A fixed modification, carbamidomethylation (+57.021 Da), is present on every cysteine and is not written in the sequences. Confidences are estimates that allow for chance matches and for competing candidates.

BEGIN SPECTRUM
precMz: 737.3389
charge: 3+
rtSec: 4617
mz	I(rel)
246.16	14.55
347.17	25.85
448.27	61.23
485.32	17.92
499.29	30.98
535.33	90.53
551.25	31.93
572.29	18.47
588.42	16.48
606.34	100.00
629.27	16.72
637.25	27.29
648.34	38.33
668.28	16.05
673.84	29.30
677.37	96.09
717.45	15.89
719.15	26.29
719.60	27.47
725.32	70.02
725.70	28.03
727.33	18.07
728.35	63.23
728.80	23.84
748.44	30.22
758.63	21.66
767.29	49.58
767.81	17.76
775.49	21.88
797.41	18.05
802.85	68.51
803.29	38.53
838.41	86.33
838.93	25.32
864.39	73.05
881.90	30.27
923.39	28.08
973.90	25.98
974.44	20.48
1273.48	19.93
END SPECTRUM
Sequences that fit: {"LGCFGLSEPGNGSDAAAASTTAR": "90%"}
Elemental formula: C90H144N28O35S
Calculated monoisotopic mass: 2209.0070 Da
Explained intensity: 60%
Backbone bonds with an ion: 9 of 22
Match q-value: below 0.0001
Source protein: Short-chain specific acyl-CoA dehydrogenase, mitochondrial (AB1Y20_011626, A0AB34IKB8)
Location: 148-170
Species: Prymnesium parvum
Order taken from the database: L1-L6, S7-E8, P9-A15, A22-R23
Marked peaks:
606.34 y6
677.37 y7
535.33 y5
838.41 y18^2 or b18^2
864.39 b8
802.85 b17^2
448.27 y4
767.29 b16^2
648.34 b6
881.90 b19^2
748.44 y8
673.84 y15^2
923.39 b20-H2O^2
973.90 b21-H2O^2
347.17 y3
758.63 b16-H2O^2
717.45 b7-H2O
246.16 y2

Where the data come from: The sample was taken from Prymnesium parvum. Experimental condition: strain: 12B1; material: lyophilized cell pellet; extract: tryptic peptides (urea/SDS lysate). Digested with trypsin. Recorded with CID fragmentation (instrument: Orbitrap Fusion). The fragment scans are low resolution (about ±0.5 m/z).